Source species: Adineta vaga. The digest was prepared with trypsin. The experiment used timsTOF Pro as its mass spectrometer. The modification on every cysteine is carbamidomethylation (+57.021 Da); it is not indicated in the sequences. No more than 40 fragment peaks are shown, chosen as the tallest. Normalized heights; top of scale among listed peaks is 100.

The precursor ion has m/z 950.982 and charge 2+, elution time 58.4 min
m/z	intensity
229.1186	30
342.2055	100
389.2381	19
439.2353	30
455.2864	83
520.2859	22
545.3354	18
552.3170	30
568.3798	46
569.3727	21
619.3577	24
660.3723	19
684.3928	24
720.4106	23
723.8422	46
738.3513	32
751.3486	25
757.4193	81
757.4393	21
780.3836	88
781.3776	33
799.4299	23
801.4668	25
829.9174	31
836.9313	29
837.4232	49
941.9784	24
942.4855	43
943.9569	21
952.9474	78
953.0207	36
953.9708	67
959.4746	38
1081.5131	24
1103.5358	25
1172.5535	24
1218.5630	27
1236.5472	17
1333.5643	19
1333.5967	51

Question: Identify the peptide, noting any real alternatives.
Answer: DIILIDDGSSDPDLKER
Conf.: 99%

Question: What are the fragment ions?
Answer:
| m/z | ion |
|---|---|
| 545.3354 | y_4 |
| 660.3723 | y_5 |
| 757.4193 | y_6 |
| 959.4746 | y_8 |
| 1103.5358 | y_10 |
| 1218.5630 | y_11 |
| 1333.5967 | y_12 |
| 723.8422 | y_13++ |
| 780.3836 | y_14++ |
| 836.9313 | y_15++ |
| 229.1186 | b_2 |
| 342.2055 | b_3 |
| 455.2864 | b_4 |
| 568.3798 | b_5 |
| 942.4855 | b_9 |
| 837.4232 | b_8-H2O |
| 941.9784 | prec-H2O++ |

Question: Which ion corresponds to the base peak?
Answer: That peak, m/z 342.2055, is b_3: the first 3 residues (DII), charge 1+.

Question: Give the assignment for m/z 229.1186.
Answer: What appears at m/z 229.1186 is b_2, namely the first 2 residues (DI), charge 1+.

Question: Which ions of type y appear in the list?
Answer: y4, y5, y6, y8, y10, y11, y12, y13, y14 and y15.